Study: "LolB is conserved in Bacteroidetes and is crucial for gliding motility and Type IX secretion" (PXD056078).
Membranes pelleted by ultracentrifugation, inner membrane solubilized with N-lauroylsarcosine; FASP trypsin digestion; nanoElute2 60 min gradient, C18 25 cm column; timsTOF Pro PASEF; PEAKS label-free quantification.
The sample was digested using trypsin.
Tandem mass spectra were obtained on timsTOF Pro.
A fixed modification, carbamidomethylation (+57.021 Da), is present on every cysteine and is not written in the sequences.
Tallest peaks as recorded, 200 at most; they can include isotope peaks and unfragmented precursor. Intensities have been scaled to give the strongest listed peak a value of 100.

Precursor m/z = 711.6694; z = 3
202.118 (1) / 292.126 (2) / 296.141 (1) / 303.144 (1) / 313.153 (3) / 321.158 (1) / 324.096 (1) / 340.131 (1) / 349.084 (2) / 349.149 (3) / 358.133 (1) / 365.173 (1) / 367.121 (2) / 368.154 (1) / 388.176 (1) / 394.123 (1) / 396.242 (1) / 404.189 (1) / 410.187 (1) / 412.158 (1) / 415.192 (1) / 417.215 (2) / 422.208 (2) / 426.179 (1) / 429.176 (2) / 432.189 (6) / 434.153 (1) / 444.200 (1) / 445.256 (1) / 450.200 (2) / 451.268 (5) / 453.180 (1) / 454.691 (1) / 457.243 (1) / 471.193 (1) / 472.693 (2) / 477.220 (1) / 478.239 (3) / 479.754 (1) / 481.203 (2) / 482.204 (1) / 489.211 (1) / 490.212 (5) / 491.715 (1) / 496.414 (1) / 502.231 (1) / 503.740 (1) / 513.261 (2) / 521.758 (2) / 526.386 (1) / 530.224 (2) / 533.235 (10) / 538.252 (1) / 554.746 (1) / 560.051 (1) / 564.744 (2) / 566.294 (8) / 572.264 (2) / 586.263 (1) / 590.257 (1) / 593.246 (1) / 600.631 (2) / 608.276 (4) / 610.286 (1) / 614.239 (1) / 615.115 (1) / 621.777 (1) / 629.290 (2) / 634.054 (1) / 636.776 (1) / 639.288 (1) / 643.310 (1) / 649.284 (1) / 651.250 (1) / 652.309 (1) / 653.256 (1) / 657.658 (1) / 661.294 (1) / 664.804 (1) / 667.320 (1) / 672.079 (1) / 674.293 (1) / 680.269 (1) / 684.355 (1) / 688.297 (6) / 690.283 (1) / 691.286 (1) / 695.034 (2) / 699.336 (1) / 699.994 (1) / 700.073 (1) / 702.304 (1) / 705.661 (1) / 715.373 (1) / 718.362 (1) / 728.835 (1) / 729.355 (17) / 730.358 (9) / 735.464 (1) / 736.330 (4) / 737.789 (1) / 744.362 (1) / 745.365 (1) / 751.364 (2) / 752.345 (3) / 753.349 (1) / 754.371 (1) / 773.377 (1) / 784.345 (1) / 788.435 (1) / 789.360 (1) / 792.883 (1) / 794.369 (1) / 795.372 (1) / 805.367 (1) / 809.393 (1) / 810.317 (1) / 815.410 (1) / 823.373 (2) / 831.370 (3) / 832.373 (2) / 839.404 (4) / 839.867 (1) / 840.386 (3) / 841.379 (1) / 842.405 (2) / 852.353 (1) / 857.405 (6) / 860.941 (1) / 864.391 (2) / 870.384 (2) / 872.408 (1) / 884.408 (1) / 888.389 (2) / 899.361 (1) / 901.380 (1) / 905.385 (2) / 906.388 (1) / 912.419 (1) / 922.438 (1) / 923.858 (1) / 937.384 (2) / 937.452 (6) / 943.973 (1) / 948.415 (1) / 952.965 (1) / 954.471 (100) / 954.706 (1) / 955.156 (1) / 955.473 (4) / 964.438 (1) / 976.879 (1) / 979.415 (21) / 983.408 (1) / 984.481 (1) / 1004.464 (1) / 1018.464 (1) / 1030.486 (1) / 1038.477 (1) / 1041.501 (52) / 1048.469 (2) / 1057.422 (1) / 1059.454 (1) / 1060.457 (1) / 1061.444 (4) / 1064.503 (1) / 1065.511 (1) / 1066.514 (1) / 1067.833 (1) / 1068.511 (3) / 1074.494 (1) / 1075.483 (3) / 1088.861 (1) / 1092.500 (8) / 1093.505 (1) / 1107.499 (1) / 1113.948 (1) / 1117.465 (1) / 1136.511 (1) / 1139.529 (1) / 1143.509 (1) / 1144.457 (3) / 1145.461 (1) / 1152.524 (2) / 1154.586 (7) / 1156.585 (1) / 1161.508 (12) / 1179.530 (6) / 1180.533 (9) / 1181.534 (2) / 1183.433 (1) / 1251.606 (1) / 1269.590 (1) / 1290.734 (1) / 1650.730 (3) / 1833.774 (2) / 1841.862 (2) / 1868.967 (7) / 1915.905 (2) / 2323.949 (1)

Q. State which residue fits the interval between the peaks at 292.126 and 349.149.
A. Here the gap is 57.023, a match for glycine (G) with its residue mass of 57.021.

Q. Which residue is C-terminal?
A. Arginine (R).

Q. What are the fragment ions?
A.
451.268: y3
566.294: y4
729.355: y5
954.471: y7
1041.501: y8
1154.586: y9
699.336: y11++
842.405: y14++
1841.862: y16
292.126: b3
349.149: b4
450.200: b5
608.276: b7
736.330: b8
864.391: b9
979.415: b10
1092.500: b11
1179.530: b12
839.404: y6-H2O
840.386: y6-NH3
937.452: y7-NH3
1251.606: y10-H2O
754.371: y12-H2O++
884.408: y15-NH3++
432.189: b5-H2O
533.235: b6-H2O
590.257: b7-H2O
1074.494: b11-H2O
1075.483: b11-NH3
1161.508: b12-H2O
321.158: a4
1064.503: a11
705.661: p-H2O+++
313.153: int(SPQ)
415.192: int(TGQQ)
429.176: int(GQQD)
730.358: y5 isotope
955.473: y7 isotope
1093.505: b11 isotope
1180.533: b12 isotope
1181.534: b12 2nd isotope

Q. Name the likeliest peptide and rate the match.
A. AGYGTTGQQDISPQYDYLR
Estimated probability: 99%
Next best: nothing close

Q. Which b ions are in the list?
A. b3, b4, b5, b7, b8, b9, b10, b11 and b12.

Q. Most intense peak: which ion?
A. What appears at m/z 954.471 is y7, namely the last 7 residues (PQYDYLR), charge 1+.

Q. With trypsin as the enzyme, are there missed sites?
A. Zero missed sites.

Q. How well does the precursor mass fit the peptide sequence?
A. The error is +2.5 ppm, given a calculated m/z of 711.6676.